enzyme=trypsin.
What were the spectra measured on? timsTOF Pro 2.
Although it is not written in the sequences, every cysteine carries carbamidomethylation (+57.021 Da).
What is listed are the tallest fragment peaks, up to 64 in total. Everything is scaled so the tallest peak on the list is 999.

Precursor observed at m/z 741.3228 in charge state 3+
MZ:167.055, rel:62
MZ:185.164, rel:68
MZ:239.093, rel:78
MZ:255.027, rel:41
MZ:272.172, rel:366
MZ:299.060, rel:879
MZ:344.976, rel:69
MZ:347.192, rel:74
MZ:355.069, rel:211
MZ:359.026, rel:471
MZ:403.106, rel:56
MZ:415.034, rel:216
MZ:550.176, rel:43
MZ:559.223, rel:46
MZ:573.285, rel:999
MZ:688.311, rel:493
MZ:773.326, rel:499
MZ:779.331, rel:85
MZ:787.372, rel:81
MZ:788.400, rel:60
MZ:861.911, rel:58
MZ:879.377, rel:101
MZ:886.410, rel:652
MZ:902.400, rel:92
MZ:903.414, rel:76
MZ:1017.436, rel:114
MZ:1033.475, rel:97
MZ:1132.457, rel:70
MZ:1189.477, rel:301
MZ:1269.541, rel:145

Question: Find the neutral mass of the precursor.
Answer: 2220.947 Da, where the mass equals 3 times (m/z − 1.00728).

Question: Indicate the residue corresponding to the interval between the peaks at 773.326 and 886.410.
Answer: A difference of 113.084 is observed; it matches leucine or isoleucine (L/I), residue mass 113.084.

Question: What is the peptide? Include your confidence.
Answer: KAEDDVDLFGDDDVDPEAEK [99%]

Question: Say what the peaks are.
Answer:
347.192 y3
573.285 y5
688.311 y6
787.372 y7
902.400 y8
1017.436 y9
1132.457 y10
1189.477 y11
773.326 b7
886.410 b8
1033.475 b9
403.106 internal GDDD

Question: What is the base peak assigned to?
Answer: The peak at m/z 573.285 is assigned to y5, which represents the last 5 residues (PEAEK), charge 1+.

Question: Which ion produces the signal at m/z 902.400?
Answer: Identity of m/z 902.400: y8 - the last 8 residues (DVDPEAEK), charge 1+.

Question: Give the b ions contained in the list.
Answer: b7, b8 and b9.

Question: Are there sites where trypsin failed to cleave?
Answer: 1 missed: after K1.